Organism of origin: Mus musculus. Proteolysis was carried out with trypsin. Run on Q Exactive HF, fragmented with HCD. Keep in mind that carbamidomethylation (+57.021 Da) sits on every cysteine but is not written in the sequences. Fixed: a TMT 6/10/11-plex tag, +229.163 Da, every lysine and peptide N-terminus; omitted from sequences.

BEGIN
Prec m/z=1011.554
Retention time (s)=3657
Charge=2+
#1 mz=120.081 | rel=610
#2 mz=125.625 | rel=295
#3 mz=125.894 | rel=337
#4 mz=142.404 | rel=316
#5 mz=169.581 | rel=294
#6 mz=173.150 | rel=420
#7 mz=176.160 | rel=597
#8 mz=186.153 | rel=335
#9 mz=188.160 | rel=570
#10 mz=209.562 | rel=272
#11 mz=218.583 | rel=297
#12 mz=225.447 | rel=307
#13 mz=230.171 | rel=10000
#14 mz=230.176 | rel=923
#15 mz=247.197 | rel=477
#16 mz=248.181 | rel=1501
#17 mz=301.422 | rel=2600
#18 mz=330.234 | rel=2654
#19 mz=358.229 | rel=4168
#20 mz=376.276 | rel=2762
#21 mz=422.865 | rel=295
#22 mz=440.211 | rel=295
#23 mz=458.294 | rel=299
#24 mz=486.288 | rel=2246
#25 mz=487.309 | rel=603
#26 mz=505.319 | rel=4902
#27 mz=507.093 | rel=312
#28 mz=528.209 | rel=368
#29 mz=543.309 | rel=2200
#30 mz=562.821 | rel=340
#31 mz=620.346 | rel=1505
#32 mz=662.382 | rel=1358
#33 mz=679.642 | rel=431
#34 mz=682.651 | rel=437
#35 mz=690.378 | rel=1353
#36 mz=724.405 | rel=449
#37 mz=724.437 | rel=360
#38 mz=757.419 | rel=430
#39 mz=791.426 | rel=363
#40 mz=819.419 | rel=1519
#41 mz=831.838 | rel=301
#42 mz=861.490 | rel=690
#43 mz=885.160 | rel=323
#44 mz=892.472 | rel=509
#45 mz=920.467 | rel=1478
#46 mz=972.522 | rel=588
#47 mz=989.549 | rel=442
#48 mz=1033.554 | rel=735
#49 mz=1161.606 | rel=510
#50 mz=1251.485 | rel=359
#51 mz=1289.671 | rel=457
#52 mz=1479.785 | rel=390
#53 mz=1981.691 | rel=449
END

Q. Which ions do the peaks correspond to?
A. 376.276 y1, 505.319 y2, 620.346 y3, 861.490 y5, 989.549 y6, 1479.785 y10, 358.229 b1, 486.288 b2, 543.309 b3, 690.378 b4, 819.419 b5, 920.467 b6, 1033.554 b7, 1161.606 b8, 1289.671 b9, 487.309 y2-H2O, 972.522 y6-NH3, 330.234 a1, 458.294 a2, 662.382 a4, 791.426 a5, 892.472 a6, 120.081 immonium F, 230.171 intact tag

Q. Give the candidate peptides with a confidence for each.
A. {"QQGFETLQQIDEK": 0.99}

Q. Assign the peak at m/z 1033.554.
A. The annotation at m/z 1033.554 is b7, which stands for the first 7 residues (QQGFETL), charge 1+.